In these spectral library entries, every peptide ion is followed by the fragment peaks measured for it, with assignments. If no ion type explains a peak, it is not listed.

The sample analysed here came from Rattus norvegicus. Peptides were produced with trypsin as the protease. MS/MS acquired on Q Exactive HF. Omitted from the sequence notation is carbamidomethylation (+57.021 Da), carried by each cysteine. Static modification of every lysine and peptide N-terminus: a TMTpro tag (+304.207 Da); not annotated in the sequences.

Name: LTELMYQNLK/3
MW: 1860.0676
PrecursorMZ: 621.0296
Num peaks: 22
136.076 83 immonium Y
243.109 6 int(QN)
292.129 10 int(YQ)
305.214 8 tag ion
406.172 3 int(YQN)
418.298 11 b1
451.320 55 y1
519.345 6 b2
564.404 20 y2
630.377 3 b3-H2O
648.388 68 b3
661.420 8 y3-NH3
678.447 27 y3
733.476 12 a4
761.472 100 b4
788.494 6 y4-H2O
789.479 13 y4-NH3
806.505 8 y4
864.517 7 a5
892.513 65 b5
969.569 4 y5
1055.576 9 b6
Confidence: high